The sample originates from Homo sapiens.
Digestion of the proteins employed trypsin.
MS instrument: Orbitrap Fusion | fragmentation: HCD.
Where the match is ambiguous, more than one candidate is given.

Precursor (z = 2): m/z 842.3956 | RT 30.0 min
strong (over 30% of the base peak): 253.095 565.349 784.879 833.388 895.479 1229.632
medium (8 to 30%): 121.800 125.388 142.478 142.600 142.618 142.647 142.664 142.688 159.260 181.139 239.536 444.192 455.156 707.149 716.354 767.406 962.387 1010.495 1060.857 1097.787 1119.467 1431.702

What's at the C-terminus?
Residue: arginine (R).

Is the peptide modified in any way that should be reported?
Yes. On the peptide: a SILAC label on K6, a SILAC label on K11 and a heavy SILAC label on R14.

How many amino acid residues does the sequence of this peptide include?
14 residues long.

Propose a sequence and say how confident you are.
1) DHSDSK[Label:2H(4)]DQSDK[Label:2H(4)]HDR[Label:13C(6)] (confidence 99%)

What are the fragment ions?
[(181.139, "y1"), (253.095, "b2"), (455.156, "b4"), (565.349, "y4"), (716.354, "y12^2"), (767.406, "y6"), (784.879, "y13^2"), (833.388, "parent-H2O^2"), (895.479, "y7"), (1010.495, "y8"), (1119.467, "b10"), (1229.632, "y10"), (1431.702, "y12")]

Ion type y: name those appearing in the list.
y1, y4, y6, y7, y8, y10, y12 and y13.

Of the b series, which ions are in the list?
b2, b4 and b10.